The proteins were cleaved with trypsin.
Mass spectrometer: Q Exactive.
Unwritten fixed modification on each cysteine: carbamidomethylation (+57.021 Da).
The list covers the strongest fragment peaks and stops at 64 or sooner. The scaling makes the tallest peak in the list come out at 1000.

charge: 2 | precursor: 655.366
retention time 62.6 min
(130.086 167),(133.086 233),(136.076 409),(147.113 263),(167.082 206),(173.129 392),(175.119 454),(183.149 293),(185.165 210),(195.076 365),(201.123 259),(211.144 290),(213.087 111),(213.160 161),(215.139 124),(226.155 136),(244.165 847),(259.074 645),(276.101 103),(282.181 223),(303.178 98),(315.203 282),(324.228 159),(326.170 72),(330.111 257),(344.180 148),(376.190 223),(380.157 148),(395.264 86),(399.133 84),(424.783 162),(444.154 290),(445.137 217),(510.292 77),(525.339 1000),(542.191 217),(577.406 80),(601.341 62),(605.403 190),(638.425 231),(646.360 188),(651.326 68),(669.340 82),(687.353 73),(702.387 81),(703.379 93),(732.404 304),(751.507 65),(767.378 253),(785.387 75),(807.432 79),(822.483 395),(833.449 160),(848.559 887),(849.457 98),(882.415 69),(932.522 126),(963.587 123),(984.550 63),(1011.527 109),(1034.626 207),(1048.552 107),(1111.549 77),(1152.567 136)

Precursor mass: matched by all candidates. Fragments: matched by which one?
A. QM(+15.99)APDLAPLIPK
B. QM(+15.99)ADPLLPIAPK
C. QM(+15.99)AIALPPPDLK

B
Matched b and y ion counts: 7 for A, 12 for B and 4 for C.

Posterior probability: 0.99
Matched peaks:
y(1)-NH3	130.09
y(1)	147.11
internal PL-CO	183.15
internal PL	211.14
internal DP	213.09
y(2)-H2O	226.16
y(2)	244.17
b(2)-NH3	259.07
b(2)	276.10
internal PIA	282.18
y(3)	315.20
internal PLL	324.23
internal DPL	326.17
b(3)-NH3	330.11
internal LPIA	395.26
y(8) 2+	424.78
b(4)-H2O	444.15
b(4)-NH3	445.14
y(5)	525.34
b(5)-NH3	542.19
internal PLLPIA	605.40
y(6)	638.43
p-H2O 2+	646.36
y(7)	751.51
b(7)-H2O	767.38
b(7)	785.39
y(8)	848.56
y(9)	963.59
y(10)	1034.63
b(10)-H2O	1048.55